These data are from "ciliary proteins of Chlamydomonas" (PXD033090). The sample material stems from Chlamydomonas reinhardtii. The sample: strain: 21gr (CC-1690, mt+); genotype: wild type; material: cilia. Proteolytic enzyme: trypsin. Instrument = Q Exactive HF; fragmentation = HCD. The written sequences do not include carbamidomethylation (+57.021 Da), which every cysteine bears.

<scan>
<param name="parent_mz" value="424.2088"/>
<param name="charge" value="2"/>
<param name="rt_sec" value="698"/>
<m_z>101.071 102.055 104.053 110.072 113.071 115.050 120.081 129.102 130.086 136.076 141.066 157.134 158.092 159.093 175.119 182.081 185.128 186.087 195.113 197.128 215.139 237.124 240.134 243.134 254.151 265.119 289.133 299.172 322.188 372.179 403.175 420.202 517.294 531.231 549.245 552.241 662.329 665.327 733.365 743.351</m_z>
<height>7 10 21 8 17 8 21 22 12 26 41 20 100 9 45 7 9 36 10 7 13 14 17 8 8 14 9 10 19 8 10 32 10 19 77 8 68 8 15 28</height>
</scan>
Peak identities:
mz,ion
175.12,y(1)+ +R
420.20,y(3)+ +NM
549.25,y(4)+ +E
662.33,y(5)+ +L
733.37,y(6)+ +A
186.09,b(2)+ +NA
299.17,b(3)+ +L
289.13,y(2)-NH3+
403.18,y(3)-NH3+
531.23,y(4)-H2O+
158.09,a(2)+
157.13,int(AL-CO)
185.13,int(AL)
215.14,int(LE-CO)
243.13,int(LE)
102.06,immonium E
104.05,immonium M
Hits:
* NALENMR (confidence 99%)
Modifications: none; Elemental formula: C33H58N12O12S; Calculated monoisotopic mass: 846.4018 Da; Precursor error: +1.5 ppm; Share of listed intensity explained: 60%; Cleavages seen: 5 of 6; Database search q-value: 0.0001; Species: Chlamydomonas reinhardtii